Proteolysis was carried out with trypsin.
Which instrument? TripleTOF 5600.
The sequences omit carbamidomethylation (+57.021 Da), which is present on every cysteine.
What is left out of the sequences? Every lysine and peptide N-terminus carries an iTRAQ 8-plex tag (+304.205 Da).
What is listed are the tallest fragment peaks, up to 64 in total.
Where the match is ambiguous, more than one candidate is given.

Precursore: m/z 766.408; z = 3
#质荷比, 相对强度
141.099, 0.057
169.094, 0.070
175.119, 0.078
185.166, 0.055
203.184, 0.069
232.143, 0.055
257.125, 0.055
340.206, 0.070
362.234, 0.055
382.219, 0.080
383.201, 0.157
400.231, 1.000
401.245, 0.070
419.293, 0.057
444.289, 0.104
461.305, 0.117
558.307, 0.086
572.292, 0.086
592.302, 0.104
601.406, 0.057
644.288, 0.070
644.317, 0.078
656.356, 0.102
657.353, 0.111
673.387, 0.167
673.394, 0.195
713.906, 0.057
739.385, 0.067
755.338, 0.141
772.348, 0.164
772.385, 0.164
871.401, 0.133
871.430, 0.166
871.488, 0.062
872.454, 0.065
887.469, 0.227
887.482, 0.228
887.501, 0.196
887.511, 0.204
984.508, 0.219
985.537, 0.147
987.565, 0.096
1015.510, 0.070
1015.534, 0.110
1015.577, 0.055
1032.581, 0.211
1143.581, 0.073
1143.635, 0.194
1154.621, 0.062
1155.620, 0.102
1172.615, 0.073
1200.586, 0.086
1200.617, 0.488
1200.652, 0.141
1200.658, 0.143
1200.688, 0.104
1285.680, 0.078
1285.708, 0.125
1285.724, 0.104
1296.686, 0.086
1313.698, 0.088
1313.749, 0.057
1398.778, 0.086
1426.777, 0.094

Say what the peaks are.
y(1)+ 175.12, y(2)+ 232.14, int. QQ 257.13, y(4)-H2O+ 382.22, y(4)-NH3+ 383.20, y(4)+ 400.23, b(1)+ 461.31, b(7)++ 572.29, b(8)-NH3++ 592.30, y(6)+ 644.29, b(3)-NH3+ 656.36, b(9)++ 657.35, b(3)+ 673.39, b(10)++ 713.91, y(7)-NH3+ 755.34, y(7)+ 772.35, y(8)+ 871.43, b(5)+ 887.48, y(9)+ 984.51, b(6)+ 1015.53, b(7)+ 1143.58, y(11)+ 1154.62, b(8)+ 1200.62, a(9)+ 1285.71, b(9)-NH3+ 1296.69, b(9)+ 1313.70, b(10)+ 1426.78

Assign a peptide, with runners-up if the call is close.
#1 RPDVDQQGLLVQEDPAGR (confidence 99%)